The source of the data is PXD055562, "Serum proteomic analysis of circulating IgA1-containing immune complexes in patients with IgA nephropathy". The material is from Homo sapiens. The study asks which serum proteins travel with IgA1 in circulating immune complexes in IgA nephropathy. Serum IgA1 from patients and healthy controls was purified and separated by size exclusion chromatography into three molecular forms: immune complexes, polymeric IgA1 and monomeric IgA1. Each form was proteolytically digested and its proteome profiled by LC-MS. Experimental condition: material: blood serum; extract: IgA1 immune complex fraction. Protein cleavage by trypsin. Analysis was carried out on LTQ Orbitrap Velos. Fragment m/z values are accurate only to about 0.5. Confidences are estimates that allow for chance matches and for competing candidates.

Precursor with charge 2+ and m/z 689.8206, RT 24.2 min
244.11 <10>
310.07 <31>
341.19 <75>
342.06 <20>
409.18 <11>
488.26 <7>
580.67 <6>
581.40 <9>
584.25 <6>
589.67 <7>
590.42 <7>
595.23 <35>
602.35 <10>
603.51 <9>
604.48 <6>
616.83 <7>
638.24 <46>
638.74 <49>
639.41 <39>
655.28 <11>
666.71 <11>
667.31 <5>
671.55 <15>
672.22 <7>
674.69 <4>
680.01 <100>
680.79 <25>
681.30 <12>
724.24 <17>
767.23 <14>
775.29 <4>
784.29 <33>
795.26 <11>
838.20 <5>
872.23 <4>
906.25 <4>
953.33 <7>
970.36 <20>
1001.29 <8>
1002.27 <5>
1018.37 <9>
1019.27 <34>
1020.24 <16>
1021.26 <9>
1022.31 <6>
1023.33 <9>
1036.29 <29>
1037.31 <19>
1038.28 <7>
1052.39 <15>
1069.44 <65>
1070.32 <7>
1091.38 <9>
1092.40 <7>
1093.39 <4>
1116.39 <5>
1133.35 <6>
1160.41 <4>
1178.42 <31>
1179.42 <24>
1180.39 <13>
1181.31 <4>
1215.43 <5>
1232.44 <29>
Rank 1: NLQNNAEWVYQ
Est. probability: 99%
Not ruled out: none
Calculated monoisotopic mass: 1377.6313 Da; Error: -3.4 ppm; Intensity explained: 35%; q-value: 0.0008; Protein: Apolipoprotein B-100 (APOB, P04114); Residues: 4107-4117; Species: Homo sapiens; Precursor neutral mass: 1377.627 Da; Peptide ends: one end was not made by the enzyme; Stretches of unproven order: N1-Q3
Fragment assignments: 310.07 = y2 +YQ, 409.18 = y3 +V, 595.23 = y4 +W, 724.24 = y5 +E, 795.26 = y6 +A, 1023.33 = y8 +NN, 584.25 = b5, 655.28 = b6 +A, 784.29 = b7 +E, 970.36 = b8 +W, 1069.44 = b9 +V, 1232.44 = b10 +Y, 1133.35 = y9-H2O, 638.24 = b6-NH3, 767.23 = b7-NH3, 953.33 = b8-NH3, 1052.39 = b9-NH3, 1215.43 = b10-NH3, 1070.32 = b9 isotope